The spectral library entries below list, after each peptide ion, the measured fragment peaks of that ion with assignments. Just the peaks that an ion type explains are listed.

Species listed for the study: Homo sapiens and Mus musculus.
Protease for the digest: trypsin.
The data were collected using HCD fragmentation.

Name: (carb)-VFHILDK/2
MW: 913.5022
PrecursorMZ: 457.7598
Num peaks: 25
110.071 42 immonium H
115.086 68 a1
120.081 100 immonium F
129.102 40 y1-H2O
130.086 34 y1-NH3
143.082 26 b1
147.113 44 y1
201.123 7 int LD-CO
223.155 7 int HI-CO
229.119 9 int LD
251.150 16 int HI
262.139 24 y2
285.135 23 int FH
313.187 38 y5^2
342.202 16 int ILD
375.223 21 y3
386.721 25 y6^2
398.217 20 int FHI
427.207 19 b3
449.245 14 prec-NH3^2
479.263 14 int HILD
488.309 23 y4
540.295 11 b4
625.368 34 y5
772.436 40 y6
Conf.: 90%

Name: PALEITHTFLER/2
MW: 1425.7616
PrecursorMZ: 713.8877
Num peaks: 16
110.071 26 immonium H
120.081 55 immonium F
141.102 22 a2
169.098 77 b2
175.119 31 y1
243.134 20 int LE
282.179 25 b3
411.224 54 b4
629.842 35 y10^2
665.364 52 y5
705.383 21 prec-NH3^2
802.420 62 y6
903.469 100 y7
1016.549 52 y8
1145.603 49 y9
1258.667 43 y10
Conf.: 99%

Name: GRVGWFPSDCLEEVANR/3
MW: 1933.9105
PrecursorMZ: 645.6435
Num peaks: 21
120.081 57 immonium F
159.092 24 immonium W
175.119 30 y1
270.144 20 b5-NH3^2
300.118 17 int PSD
360.199 45 y3
459.269 33 y4
556.302 30 b5
588.312 57 y5
616.792 14 y11^2
675.370 35 a6
699.346 14 y6-H2O
703.367 100 b6
717.351 74 y6
830.442 24 y7
933.444 19 y8
1002.471 21 b9
1048.484 26 y9
1105.484 26 b10
1135.490 25 y10
1232.545 19 y11
Conf.: 99%